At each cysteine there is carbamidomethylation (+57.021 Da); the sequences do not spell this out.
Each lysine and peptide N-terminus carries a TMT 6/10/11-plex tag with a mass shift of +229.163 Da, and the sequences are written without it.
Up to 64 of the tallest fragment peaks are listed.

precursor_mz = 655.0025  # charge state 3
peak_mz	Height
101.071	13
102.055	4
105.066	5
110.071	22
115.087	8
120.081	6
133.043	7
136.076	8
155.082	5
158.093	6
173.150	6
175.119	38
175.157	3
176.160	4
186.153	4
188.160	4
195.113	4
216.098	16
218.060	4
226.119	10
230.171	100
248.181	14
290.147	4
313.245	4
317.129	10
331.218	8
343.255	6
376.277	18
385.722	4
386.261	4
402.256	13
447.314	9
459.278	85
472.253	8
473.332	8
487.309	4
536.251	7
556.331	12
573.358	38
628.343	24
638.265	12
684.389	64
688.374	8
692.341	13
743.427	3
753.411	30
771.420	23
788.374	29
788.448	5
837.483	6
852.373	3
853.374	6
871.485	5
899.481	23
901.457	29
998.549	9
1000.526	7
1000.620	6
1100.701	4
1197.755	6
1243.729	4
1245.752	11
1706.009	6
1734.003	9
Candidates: {"TAGPQSQVLCGVVM[Oxidation]DR": "secure, 99%"}
PTMs: oxidation on M14
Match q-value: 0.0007
Protein match: Alpha-adducin (ADD1, P35611)
Residues: 516-531
Protein's organism: Homo sapiens
Explained peaks: 101.071 Q immonium, 133.043 C(cam) immonium, 158.093 y1-NH3, 175.119 y1, 226.119 internal AGP, 230.171 whole tag, 290.147 y2, 317.129 internal CGV, 331.218 b1, 402.256 b2, 459.278 b3, 472.253 y4-CH4SO, 536.251 y4, 556.331 b4, 628.343 y6-CH4SO, 684.389 b5, 692.341 y6, 743.427 a6, 753.411 b6-H2O, 771.420 b6, 788.374 y7-CH4SO, 852.373 y7, 871.485 a7, 899.481 b7, 901.457 y8-CH4SO, 998.549 b8, 1000.526 y9-CH4SO

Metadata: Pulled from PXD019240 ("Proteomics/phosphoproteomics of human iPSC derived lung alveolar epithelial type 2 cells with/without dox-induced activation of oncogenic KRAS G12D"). organism=Homo sapiens. The sample: strain: iPSC line with NKX2-1 GFP and SFTPC tdTomato reporters; material: iPSC-derived alveolar epithelial type 2 cells; genotype: doxycycline-inducible KRAS G12D in AAVS1; extract: whole proteome; tmt mix: doxycycline vs vehicle. Enzymatic digestion was performed using trypsin. The measurements were made on Q Exactive HF-X. Where isotope peaks gave a fragment's charge, it was converted to its singly charged m/z.